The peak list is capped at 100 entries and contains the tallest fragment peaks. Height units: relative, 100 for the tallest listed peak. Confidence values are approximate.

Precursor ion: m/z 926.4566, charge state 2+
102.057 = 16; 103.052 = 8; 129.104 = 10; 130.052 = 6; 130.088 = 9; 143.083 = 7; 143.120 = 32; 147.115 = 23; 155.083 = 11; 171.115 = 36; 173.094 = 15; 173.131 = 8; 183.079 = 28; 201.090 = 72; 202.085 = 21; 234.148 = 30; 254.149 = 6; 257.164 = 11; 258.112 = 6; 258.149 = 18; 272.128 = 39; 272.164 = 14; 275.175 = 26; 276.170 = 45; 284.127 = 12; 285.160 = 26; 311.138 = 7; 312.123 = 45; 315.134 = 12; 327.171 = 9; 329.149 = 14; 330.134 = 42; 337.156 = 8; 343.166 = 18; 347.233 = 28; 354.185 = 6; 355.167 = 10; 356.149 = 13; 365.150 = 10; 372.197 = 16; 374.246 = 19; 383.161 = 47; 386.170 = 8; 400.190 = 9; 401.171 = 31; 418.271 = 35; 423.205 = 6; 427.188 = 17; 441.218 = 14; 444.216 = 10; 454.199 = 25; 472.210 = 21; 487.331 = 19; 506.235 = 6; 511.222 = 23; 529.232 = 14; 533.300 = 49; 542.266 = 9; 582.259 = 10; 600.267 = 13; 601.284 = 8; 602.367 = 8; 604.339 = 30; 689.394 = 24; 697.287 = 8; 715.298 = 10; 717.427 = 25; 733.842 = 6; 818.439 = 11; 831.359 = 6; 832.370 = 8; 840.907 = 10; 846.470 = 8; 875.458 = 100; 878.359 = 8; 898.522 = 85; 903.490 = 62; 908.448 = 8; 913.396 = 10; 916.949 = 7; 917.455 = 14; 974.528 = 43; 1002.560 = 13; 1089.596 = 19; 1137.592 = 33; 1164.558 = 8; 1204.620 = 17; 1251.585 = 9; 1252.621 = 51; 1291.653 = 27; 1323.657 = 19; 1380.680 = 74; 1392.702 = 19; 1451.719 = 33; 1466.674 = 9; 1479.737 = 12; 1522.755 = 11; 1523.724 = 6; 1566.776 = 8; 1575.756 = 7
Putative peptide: EAEAAGADYVGESDLVQK
Assignment confidence: very likely
Other contenders: none
PTMs: none
Formula: C78H122N20O32
Calculated monoisotopic mass: 1850.8534 Da
Explained intensity: 52%
Backbone bonds with an ion: 15 of 17
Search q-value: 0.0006
Measured neutral mass: 1850.899 Da
Labelled peaks:
147.115 → y1
275.175 → y2
374.246 → y3
487.331 → y4
689.394 → y6
818.439 → y7
875.458 → y8
974.528 → y9
1137.592 → y10
1252.621 → y11
1323.657 → y12
1380.680 → y13
1451.719 → y14
1522.755 → y15
201.090 → b2
330.134 → b3
401.171 → b4
472.210 → b5
529.232 → b6
600.267 → b7
715.298 → b8
878.359 → b9
129.104 → y1-H2O
130.088 → y1-NH3
257.164 → y2-H2O
258.149 → y2-NH3
183.079 → b2-H2O
312.123 → b3-H2O
383.161 → b4-H2O
454.199 → b5-H2O
511.222 → b6-H2O
582.259 → b7-H2O
697.287 → b8-H2O
102.057 → a1
173.094 → a2
444.216 → a5
143.083 → internal AA
272.128 → internal AEA
315.134 → internal AGAD
329.149 → internal EAAG
343.166 → internal AEAA

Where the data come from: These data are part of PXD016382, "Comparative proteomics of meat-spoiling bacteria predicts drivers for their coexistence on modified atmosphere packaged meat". The sample: material: bacterial cells; medium: meat simulation medium; time: exponential growth phase. Protease for the digest: trypsin. Spectra were acquired by HCD fragmentation; the instrument was Q Exactive HF-X.